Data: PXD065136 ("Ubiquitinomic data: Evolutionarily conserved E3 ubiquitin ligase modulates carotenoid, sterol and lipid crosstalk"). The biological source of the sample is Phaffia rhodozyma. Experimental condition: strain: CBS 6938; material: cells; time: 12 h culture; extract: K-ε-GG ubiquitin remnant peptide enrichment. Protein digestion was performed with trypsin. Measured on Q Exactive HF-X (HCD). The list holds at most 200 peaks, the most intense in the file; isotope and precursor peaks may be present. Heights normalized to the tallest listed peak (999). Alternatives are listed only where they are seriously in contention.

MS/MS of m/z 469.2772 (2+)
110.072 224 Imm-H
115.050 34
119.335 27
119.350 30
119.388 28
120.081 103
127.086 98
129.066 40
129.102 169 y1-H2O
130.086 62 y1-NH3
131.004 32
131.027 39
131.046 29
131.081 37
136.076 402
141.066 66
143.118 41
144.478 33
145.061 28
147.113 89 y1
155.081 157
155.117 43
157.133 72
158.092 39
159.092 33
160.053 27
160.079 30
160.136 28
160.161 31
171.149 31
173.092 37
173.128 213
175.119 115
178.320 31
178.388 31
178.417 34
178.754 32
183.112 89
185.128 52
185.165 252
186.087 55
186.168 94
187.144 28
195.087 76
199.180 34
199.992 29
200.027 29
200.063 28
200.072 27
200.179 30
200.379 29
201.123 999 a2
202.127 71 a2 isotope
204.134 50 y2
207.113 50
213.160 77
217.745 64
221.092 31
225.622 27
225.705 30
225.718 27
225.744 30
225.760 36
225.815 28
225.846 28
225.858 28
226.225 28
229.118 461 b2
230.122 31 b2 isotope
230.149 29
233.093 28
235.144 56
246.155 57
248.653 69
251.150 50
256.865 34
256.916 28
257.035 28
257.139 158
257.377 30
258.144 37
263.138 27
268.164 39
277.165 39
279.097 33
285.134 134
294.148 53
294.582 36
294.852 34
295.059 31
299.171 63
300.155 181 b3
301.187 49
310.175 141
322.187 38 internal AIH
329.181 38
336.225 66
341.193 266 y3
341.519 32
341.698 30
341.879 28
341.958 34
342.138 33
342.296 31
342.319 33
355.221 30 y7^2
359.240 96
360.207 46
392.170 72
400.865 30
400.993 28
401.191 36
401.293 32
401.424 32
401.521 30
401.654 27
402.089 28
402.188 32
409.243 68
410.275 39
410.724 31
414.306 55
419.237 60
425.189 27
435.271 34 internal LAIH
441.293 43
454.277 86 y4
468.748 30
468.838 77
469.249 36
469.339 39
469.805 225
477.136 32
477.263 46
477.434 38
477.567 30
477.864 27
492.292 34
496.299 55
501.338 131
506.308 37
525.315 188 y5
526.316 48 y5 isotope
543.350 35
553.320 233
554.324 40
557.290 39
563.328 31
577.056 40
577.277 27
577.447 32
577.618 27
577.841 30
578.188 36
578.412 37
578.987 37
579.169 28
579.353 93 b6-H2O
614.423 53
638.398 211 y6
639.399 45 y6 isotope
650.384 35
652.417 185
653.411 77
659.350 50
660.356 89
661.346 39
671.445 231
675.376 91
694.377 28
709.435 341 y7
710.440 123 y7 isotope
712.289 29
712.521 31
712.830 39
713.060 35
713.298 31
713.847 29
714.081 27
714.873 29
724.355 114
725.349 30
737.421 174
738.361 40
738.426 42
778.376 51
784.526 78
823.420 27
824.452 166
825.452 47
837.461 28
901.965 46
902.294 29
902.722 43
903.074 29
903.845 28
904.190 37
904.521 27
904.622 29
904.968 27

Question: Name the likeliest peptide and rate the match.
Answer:
1. DLALAIHGK (99%)